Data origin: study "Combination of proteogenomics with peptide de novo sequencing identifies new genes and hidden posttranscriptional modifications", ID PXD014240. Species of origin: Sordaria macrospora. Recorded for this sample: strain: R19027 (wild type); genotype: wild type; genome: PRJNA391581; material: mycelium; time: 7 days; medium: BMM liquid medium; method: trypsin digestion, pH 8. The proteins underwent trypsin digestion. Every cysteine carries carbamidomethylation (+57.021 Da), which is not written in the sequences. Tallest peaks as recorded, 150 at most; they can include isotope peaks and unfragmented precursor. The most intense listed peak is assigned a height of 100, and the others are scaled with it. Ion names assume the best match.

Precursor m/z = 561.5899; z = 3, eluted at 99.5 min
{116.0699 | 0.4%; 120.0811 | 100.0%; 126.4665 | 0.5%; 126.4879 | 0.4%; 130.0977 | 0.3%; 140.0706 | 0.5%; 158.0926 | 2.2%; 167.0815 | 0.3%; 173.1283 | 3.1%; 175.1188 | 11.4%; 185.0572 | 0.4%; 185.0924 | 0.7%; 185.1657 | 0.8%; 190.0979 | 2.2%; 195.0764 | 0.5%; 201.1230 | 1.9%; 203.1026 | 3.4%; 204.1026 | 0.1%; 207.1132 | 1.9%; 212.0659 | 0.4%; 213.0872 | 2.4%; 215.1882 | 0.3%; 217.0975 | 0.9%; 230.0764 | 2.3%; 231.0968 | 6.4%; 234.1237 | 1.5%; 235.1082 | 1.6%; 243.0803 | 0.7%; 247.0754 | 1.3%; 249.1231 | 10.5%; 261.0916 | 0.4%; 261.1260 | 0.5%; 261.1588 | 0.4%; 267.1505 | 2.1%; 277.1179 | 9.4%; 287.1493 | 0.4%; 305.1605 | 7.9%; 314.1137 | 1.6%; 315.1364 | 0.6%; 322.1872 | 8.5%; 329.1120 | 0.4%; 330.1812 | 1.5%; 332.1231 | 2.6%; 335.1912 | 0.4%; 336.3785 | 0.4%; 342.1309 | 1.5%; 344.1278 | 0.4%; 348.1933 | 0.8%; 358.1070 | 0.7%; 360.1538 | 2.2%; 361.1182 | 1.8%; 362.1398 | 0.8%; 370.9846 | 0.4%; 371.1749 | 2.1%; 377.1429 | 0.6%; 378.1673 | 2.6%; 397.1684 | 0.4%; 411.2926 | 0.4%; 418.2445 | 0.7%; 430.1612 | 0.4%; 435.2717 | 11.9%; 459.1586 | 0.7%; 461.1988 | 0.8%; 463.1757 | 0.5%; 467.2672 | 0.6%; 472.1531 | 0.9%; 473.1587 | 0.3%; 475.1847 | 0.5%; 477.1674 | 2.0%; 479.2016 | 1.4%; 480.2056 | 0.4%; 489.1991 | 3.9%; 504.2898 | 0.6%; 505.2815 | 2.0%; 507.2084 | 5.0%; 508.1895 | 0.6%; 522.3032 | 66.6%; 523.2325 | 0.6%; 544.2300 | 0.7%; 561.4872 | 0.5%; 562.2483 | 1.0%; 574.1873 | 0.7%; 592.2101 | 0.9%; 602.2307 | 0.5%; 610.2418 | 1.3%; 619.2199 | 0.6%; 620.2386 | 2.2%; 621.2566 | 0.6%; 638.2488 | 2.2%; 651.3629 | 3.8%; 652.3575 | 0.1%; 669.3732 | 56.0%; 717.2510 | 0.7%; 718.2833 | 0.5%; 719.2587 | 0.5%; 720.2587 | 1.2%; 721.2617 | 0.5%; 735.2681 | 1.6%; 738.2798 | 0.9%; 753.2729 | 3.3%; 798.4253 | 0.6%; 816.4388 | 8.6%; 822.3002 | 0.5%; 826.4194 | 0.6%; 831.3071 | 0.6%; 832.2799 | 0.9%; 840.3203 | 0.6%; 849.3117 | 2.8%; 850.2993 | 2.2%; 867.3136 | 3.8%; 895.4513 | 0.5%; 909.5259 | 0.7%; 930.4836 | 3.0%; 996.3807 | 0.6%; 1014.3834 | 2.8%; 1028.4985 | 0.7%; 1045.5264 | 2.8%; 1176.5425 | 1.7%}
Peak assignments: immonium F (120.0811), y1-NH3 (158.0926), int SL-CO (173.1283), y1 (175.1188), int SL (201.1230), int ET-CO (203.1026), int FS-CO (207.1132), int ET-H2O (213.0872), int FS-H2O (217.0975), int DN (230.0764), int ET (231.0968), int FS (235.1082), int EM-H2O (243.0803), int MD (247.0754), a2 (249.1231), int EM (261.0916), int LF (261.1588), b2 (277.1179), y2-NH3 (305.1605), y2 (322.1872), int FSL-H2O (330.1812), y5^2+ (335.1912), int TEM-H2O (344.1278), int FSL (348.1933), b3-H2O (360.1538), int MDN (361.1182), int TEM (362.1398), int DNF (377.1429), b3 (378.1673), y3-NH3 (418.2445), y3 (435.2717), int TEMD (477.1674), b4-H2O (489.1991), y4-H2O (504.2898), y4-NH3 (505.2815), b4 (507.2084), int MDNF (508.1895), y4 (522.3032), b5-H2O (620.2386), b5 (638.2488), y5-H2O (651.3629), y5 (669.3732), b6-H2O (735.2681), b6 (753.2729), y6-H2O (798.4253), y6 (816.4388), b7-H2O (849.3117), b7-NH3 (850.2993), b7 (867.3136), y7 (930.4836), b8-H2O (996.3807), b8 (1014.3834), y9 (1176.5425)
Leading candidate: FETEMDNFFSLFR
Conf.: 99%
Competing matches: none
Mods: none
Formula: C78H107N17O23S
Precursor mass error: +1.9 ppm
Explained intensity: 88%
Backbone bonds with an ion: 11 of 12
Protein: UTP--glucose-1-phosphate uridylyltransferase (SMACR_04810, A0A8S8ZWD4)
Residues: 69-81
Observed mass: 1681.748 Da
Residues whose order the peaks leave open: F1-E2